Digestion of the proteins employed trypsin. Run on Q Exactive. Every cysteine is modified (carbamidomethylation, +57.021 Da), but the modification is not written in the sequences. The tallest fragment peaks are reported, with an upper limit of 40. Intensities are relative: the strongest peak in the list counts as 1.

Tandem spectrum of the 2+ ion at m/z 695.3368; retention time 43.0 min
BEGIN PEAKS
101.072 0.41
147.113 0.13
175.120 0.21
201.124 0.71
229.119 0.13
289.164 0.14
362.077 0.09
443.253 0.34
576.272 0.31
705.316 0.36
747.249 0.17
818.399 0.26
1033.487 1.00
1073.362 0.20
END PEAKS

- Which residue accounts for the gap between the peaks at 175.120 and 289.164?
  The spacing comes out at 114.044. That corresponds to asparagine (N), residue mass 114.043.

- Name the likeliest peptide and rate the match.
  DLQSQLEGTENR
Estimated probability: 99%

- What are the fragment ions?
  Imm-Q: 101.072
y1: 175.120
a2: 201.124
b2: 229.119
y2: 289.164
y5: 576.272
y6: 705.316
y7: 818.399
y9: 1033.487

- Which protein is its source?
  LemA family protein (lemA, A0A0B7H0X4, Treponema phagedenis), residues 138 to 149 (not unique: other genes encoding it, 2).

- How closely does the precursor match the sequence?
  The error is +4.2 ppm relative to the theoretical m/z of 695.3339.